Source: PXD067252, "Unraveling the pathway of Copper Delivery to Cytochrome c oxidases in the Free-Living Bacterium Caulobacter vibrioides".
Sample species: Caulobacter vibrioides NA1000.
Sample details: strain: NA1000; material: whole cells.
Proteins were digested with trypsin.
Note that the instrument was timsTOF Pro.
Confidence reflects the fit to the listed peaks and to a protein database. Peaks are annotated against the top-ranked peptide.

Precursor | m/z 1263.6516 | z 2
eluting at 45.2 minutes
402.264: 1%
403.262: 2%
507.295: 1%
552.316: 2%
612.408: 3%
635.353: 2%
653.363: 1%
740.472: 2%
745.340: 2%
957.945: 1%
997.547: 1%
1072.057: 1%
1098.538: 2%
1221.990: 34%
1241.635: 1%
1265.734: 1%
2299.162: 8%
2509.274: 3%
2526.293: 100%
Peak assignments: y_6 = 612.408, y_8 = 740.472, y_24 = 2299.162, b_6 = 552.316, b_7 = 653.363, b_7-H2O = 635.353, parent = 2526.293
Matches: {"VQGPAVTDFMDTPVAAADGAPLALAK": "weak, 60%"}
Precursor neutral mass: 2525.289 Da